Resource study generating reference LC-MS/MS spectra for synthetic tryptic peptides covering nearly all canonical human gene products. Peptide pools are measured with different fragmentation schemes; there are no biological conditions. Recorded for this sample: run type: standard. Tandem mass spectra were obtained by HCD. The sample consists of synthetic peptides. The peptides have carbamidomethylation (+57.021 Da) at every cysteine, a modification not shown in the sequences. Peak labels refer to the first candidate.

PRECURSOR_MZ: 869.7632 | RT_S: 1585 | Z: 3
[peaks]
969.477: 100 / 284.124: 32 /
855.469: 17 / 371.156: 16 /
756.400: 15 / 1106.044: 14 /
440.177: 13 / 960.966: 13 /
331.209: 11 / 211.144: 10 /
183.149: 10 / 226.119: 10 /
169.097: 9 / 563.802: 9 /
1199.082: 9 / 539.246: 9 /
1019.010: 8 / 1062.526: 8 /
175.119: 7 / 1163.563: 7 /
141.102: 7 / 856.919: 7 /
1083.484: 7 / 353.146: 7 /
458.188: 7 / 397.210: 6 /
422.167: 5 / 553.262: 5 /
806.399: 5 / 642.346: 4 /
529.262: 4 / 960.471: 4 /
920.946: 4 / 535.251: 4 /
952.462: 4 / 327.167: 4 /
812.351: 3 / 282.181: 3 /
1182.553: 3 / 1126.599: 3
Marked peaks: y(1) +R = 175.12; y(3) +VG = 331.21; y(7) = 756.40; y(8) +V = 855.47; y(10) +RD = 1126.60; y(10)^2 = 563.80; y(16)^2 = 806.40; y(17)^2 +T = 856.92; y(18)^2 +Q = 920.95; y(19)^2 +P = 969.48; y(20)^2 +V = 1019.01; y(21)^2 +S = 1062.53; y(22)^2 +S = 1106.04; y(23)^2 +D = 1163.56; y(24)^2 +A = 1199.08; b(2) +LP = 211.14; b(3) +A = 282.18; b(4) +D = 397.21; y(19)-H2O^2 = 960.47; y(19)-NH3^2 = 960.97; b(6)-H2O = 553.26; a(2) = 183.15; int. PA-CO = 141.10; int. PA = 169.10; int. PQ = 226.12; int. PAD = 284.12; int. PQT = 327.17; int. PADS = 371.16; int. PADSS = 458.19
Top candidate: LPADSSVPQTGAANGDRDVPQAEVGR (99%)
Elemental formula: C107H175N35O41
Precursor mass error: -0.3 ppm
Explained intensity: 85%
Cleavages seen: 14 of 25
Precursor neutral mass: 2606.268 Da
Order not shown by the fragments: L1-P2, G11-D16, R17-D18, P20-E23, V24-G25